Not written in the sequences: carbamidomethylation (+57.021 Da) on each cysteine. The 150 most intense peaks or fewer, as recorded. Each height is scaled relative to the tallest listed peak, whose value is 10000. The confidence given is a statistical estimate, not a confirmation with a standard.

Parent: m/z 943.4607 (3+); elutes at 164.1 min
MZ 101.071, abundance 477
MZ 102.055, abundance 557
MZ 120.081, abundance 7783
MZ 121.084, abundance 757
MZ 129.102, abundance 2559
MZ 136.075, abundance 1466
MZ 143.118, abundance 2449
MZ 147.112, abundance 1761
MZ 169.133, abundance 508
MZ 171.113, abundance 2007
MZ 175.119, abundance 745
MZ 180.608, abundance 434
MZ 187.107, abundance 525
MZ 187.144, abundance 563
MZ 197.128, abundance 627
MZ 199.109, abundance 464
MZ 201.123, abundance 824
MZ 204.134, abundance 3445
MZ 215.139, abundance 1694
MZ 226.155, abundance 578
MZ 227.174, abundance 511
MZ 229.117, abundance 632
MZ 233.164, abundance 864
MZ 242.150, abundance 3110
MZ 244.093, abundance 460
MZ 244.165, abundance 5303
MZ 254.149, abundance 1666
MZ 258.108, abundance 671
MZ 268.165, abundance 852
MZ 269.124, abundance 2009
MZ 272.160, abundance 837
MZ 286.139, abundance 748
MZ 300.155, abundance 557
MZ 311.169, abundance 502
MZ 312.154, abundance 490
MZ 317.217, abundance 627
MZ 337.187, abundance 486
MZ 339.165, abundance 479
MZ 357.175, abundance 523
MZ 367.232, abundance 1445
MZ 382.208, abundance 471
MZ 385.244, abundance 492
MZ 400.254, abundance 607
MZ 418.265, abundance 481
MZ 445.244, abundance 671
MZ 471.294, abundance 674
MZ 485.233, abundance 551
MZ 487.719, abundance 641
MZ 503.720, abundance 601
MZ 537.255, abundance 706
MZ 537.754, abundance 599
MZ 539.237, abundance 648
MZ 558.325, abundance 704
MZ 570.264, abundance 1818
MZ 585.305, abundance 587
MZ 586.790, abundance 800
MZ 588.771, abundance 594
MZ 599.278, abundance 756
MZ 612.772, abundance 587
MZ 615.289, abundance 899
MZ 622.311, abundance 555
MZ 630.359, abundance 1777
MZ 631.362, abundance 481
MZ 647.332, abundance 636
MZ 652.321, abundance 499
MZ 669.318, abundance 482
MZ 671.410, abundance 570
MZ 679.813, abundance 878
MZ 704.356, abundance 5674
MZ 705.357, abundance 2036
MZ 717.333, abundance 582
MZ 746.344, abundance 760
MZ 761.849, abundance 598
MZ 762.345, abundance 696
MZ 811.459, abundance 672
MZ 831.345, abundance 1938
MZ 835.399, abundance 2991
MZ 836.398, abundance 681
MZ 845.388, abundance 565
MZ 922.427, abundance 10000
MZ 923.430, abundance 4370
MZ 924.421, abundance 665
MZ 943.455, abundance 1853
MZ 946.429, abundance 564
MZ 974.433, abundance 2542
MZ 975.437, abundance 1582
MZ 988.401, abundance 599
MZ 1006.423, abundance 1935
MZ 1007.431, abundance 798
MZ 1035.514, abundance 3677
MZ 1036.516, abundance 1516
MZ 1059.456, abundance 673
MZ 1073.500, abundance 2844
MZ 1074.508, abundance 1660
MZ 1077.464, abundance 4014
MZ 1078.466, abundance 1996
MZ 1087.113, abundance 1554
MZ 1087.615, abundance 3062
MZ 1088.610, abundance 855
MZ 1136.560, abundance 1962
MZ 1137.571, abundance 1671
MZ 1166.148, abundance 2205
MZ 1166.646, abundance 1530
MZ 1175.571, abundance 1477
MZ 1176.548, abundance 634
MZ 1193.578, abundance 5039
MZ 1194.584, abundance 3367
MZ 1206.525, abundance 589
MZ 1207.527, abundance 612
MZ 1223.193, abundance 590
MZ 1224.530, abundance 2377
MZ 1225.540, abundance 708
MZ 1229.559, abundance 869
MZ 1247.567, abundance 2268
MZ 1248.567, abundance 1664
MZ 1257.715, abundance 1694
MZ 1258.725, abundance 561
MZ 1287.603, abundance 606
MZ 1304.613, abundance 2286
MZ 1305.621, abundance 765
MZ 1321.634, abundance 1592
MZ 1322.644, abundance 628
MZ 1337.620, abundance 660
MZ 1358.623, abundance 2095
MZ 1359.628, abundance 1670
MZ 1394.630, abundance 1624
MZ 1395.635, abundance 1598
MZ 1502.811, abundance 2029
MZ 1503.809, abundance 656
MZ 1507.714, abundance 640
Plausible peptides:
* AVPTGTQNFMEAFIQGTISMGNDTIGK	99%
Precursor mass error: +2.9 ppm | Cleavages seen: 16 of 26 | Neutral mass: 2827.360 Da | Stretches of unproven order: A1-V2, T4-A12, N22-D23
Annotated peaks:
147.11  y1
204.13  y2
317.22  y3
418.27  y4
647.33  y6
704.36  y7
835.40  y8
922.43  y9
1035.51  y10
1136.56  y11
1193.58  y12
1321.63  y13
171.11  b2
268.17  b3
1247.57  b12
1394.63  b13
1507.71  b14
129.10  y1-H2O
187.11  y2-NH3
400.25  y4-H2O
201.12  y4-NH3++
1175.57  y12-H2O
1304.61  y13-NH3
652.32  y13-H2O++
1229.56  b12-H2O
143.12  a2
943.46  parent+++
169.13  int VP-CO
187.14  int TI-CO
197.13  int VP
199.11  int PT
215.14  int TI
242.15  int IQ
254.15  int GTI-H2O
272.16  int GTI
357.18  int PTGT
485.23  int PTGTQ
599.28  int PTGTQN
101.07  immonium Q
102.06  immonium E
120.08  immonium F
121.08  immonium F isotope
705.36  y7 isotope
836.40  y8 isotope
923.43  y9 isotope
1036.52  y10 isotope
1137.57  y11 isotope
1194.58  y12 isotope
1248.57  b12 isotope
1305.62  y13-NH3 isotope
1322.64  y13 isotope
1395.64  b13 isotope

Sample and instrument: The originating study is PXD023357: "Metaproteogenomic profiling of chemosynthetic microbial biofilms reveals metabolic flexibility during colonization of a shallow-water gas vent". Conditions of this sample: organism: microbial mat metagenome (Epsilon- and Gammaproteobacteria); material: filamentous microbial biofilm; setting: shallow-water marine gas vent, about 3 m depth; extract: total protein, Laemmli buffer and urea, in-gel trypsin digest; method: label-free nanoLC-MS/MS, C18, Q Exactive HF, data-dependent acquisition. For digestion, trypsin was used.